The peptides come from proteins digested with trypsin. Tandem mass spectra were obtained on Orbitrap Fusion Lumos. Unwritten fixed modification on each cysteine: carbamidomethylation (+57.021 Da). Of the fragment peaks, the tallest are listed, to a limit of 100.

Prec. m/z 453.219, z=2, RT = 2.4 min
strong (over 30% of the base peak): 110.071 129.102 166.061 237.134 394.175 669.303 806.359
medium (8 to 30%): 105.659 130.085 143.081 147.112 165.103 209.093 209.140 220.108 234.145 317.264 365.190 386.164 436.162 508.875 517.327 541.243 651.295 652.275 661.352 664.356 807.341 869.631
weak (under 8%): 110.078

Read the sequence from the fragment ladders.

Precursor neutral mass is 904.423 Da (m/z 453.219, charge state 2+).

y ladder (C-terminus first), start = water + proton (19.018):
y1 147.112: +128.094 = K
y2 234.145: +87.033 = S
y3 394.175: +160.030 = C(+57.02)
y4 541.243: +147.068 = F
y5 669.303: +128.060 = Q
y6 806.359: +137.056 = H
Step from the final y ion to the whole peptide (MH+): 99.07 = V

In the b series, reading runs from the N-terminus and begins at a proton (1.007):
b2 237.134: +236.127 = possibly H + V
b3 365.190: +128.056 = Q

Result: VHQFCSK, 904.423 Da (calculated).

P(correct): 0.99
Annotation:
* 147.112 = y1
* 234.145 = y2
* 394.175 = y3
* 541.243 = y4
* 669.303 = y5
* 806.359 = y6
* 237.134 = b2
* 365.190 = b3
* 129.102 = y1-H2O
* 130.085 = y1-NH3
* 651.295 = y5-H2O
* 652.275 = y5-NH3
* 209.140 = a2
* 436.162 = int. QFC
* 110.071 = immonium H